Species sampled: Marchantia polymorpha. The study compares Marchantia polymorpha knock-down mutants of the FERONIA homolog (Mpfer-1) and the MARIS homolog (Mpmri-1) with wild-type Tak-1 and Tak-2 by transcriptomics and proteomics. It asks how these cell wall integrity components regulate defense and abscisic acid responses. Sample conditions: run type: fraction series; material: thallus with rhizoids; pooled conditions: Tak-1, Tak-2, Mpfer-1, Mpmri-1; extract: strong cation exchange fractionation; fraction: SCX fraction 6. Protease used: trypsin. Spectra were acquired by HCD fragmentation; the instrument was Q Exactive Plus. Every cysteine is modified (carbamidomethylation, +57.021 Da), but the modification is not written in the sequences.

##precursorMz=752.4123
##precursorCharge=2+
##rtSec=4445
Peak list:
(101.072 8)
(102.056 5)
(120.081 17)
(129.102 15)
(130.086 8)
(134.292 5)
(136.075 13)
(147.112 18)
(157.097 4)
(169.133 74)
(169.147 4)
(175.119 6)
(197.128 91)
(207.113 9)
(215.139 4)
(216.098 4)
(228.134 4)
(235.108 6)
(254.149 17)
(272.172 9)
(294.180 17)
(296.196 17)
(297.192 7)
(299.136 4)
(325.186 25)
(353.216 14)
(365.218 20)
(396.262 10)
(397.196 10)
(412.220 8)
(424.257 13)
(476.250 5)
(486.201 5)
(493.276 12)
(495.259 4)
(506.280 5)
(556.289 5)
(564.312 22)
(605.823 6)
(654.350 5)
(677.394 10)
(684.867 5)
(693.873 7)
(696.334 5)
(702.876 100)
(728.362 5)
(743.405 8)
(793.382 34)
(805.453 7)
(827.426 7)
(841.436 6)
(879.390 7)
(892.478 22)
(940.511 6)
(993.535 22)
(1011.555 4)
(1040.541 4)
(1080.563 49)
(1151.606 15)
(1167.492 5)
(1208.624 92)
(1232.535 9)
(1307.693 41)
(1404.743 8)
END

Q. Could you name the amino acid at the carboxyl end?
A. Lysine, i.e. K.

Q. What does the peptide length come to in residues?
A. Residues: 15.

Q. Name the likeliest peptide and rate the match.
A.
1) VPVGASTSQIAQAFK | very high, 99%

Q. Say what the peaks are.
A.
mz,ion
101.07,imm Q
120.08,imm F
129.10,y1-H2O
130.09,y1-NH3
147.11,y1
157.10,internal VG
169.13,a2
197.13,b2
216.10,internal SQ
228.13,internal VGA
254.15,internal PVG
294.18,y2
296.20,b3
325.19,internal PVGA
353.22,b4
365.22,y3
396.26,a5
412.22,internal PVGAS
424.26,b5
476.25,y4-NH3
493.28,y4
564.31,y5
654.35,y13^2
677.39,y6
693.87,y14-H2O^2
702.88,y14^2
743.41,p-H2O^2
805.45,y7
827.43,b9
892.48,y8
940.51,b10
993.54,y9
1080.56,y10
1151.61,y11
1208.62,y12
1307.69,y13
1404.74,y14

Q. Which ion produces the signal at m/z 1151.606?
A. m/z 1151.606 is assigned as y11, that is, the last 11 residues (ASTSQIAQAFK), charge 1+.

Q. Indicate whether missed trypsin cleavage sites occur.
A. None were missed.

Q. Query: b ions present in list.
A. b2, b3, b4, b5, b9 and b10.

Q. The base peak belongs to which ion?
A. Identity of m/z 702.876: y14^2 - the last 14 residues (PVGASTSQIAQAFK), charge 2+.